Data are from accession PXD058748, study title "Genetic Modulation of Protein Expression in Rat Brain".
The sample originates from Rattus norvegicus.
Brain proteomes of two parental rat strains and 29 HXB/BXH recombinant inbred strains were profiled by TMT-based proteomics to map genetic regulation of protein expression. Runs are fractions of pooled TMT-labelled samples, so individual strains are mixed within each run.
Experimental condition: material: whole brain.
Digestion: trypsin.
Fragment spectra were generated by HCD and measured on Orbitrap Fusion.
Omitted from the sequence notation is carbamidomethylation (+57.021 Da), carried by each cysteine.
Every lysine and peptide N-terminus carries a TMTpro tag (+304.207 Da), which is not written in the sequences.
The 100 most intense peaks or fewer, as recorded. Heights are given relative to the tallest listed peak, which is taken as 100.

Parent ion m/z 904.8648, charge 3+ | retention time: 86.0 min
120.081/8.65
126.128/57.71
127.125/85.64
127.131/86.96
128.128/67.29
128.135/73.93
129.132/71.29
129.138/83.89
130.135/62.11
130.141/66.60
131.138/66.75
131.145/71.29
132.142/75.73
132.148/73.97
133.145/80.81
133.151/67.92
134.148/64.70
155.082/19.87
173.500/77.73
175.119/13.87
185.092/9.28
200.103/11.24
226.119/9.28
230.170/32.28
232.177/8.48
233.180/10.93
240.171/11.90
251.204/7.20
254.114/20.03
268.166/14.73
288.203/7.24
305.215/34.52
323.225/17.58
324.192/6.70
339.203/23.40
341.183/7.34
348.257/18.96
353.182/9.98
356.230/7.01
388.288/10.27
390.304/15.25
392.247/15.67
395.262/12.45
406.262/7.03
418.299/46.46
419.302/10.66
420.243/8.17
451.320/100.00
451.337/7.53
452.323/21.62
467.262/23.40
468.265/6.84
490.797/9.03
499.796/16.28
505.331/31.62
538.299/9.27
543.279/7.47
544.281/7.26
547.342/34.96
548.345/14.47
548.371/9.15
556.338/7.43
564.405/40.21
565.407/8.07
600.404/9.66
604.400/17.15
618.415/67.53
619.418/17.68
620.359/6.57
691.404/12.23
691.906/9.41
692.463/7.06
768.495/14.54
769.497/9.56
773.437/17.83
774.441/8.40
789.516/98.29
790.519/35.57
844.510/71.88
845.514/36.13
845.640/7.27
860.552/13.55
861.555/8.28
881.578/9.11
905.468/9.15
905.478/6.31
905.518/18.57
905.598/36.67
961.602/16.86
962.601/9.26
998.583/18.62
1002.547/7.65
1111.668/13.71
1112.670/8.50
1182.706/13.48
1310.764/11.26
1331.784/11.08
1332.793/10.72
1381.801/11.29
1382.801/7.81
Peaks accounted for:
- y1 +K, 451.320
- y2 +I, 564.405
- y3 +Q, 692.463
- y4 +P, 789.516
- y4^2, 395.262
- y5 +A, 860.552
- y6 +T, 961.602
- y10, 1331.784
- b1 +I, 418.299
- b2 +S, 505.331
- b3 +L, 618.415
- b5 +PE, 844.510
- b7 +PG, 998.583
- b8 +L, 1111.668
- b9 +A, 1182.706
- b10 +Q, 1310.764
- b11 +A, 1381.801
- b3-H2O, 600.404
- a1, 390.304
- int(PG), 155.082
- int(PS), 185.092
- int(AQ), 200.103
- int(PQ), 226.119
- int(PGL), 268.166
- int(PQI), 339.203
- int(PGLAQ), 467.262
- int(PGLAQA), 538.299
- int(PSSVTA), 543.279
- whole tag, 305.215
- tag reporter, 126.128
- tag reporter, 127.125
- tag reporter, 127.131
- tag reporter, 128.128
- tag reporter, 128.135
- tag reporter, 129.132
- tag reporter, 129.138
- tag reporter, 130.135
- tag reporter, 130.141
- tag reporter, 131.138
- tag reporter, 131.145
- tag reporter, 132.142
- tag reporter, 132.148
- tag reporter, 133.145
- tag reporter, 133.151
- tag reporter, 134.148
- b1 13C, 419.302
- y1 13C, 452.323
- int(PGLAQ) 13C, 468.265
- y2 13C, 565.407
- b3 13C, 619.418
- y4 13C, 790.519
- b5 13C, 845.514
- y5 13C, 861.555
- y6 13C, 962.601
- b8 13C, 1112.670
- y10 13C, 1332.793
- b11 13C, 1382.801
Potential peptides:
* ISLPEPGLAQAPSSVTAPQIK (high, 99%)
Formula: C110[13C]14H208N26[15N]4O36
Precursor mass error: +0.3 ppm
Share of listed intensity explained: 78%
Taxon: Rattus norvegicus
Observed mass: 2711.573 Da